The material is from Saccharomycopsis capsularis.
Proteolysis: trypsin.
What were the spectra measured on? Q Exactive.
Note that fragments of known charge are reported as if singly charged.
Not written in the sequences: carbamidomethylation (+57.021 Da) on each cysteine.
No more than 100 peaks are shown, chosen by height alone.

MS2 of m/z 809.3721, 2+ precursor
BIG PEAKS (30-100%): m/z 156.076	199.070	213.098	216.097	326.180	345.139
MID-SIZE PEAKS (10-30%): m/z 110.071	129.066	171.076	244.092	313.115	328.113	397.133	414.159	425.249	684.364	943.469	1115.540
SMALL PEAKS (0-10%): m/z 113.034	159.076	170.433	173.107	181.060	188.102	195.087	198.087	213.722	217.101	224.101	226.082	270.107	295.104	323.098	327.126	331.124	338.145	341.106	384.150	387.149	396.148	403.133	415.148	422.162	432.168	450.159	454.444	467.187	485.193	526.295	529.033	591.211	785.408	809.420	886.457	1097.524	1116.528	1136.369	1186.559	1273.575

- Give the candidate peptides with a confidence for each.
  TNESAGDGTTSATVLGH
Assignment confidence: confident, 99%

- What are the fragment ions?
  * 110.071 = imm. H
* 129.066 = internal AG
* 156.076 = y_1
* 159.076 = internal SA
* 188.102 = a_2
* 195.087 = y_2-H2O
* 198.087 = b_2-H2O
* 199.070 = b_2-NH3
* 213.098 = y_2
* 216.097 = b_2
* 217.101 = b_2 isotope
* 226.082 = internal NE-H2O
* 244.092 = internal NE
* 313.115 = internal NES-H2O
* 326.180 = y_3
* 327.126 = b_3-H2O
* 328.113 = b_3-NH3
* 331.124 = internal NES
* 345.139 = b_3
* 414.159 = b_4-H2O
* 415.148 = b_4-NH3
* 425.249 = y_4
* 432.168 = b_4
* 485.193 = b_5-H2O
* 526.295 = y_5
* 684.364 = y_7
* 785.408 = y_8
* 886.457 = y_9
* 943.469 = y_10
* 1097.524 = y_12-H2O
* 1115.540 = y_12
* 1186.559 = y_13